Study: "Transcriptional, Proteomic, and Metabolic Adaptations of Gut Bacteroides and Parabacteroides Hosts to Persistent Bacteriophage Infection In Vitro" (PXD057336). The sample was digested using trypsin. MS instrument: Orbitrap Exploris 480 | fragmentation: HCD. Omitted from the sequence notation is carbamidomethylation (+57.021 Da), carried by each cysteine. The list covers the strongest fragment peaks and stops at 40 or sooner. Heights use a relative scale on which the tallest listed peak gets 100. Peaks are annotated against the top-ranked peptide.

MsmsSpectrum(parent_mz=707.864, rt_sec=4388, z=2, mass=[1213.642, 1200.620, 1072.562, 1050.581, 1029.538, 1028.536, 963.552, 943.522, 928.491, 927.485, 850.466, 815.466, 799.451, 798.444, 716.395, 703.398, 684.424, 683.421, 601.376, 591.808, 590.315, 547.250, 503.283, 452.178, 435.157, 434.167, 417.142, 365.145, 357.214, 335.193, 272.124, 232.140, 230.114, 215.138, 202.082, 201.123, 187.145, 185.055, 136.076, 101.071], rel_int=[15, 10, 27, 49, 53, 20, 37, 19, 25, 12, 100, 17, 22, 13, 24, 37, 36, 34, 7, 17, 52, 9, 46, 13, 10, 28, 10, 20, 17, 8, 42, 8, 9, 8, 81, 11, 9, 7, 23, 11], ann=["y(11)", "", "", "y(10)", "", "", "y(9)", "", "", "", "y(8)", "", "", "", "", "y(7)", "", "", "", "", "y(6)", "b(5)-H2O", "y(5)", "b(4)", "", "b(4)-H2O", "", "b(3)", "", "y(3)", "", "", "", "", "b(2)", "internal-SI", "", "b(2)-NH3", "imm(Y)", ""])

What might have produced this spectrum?
SNYSIFLSPASTK (0.99)
Probably co-isolated: VGDITEDPIAAVGR (2+, m/z 706.87): y(2) 232.140, b(3) 272.124, y(7) 683.421, y(8) 798.444, y(9) 927.485, y(10) 1028.536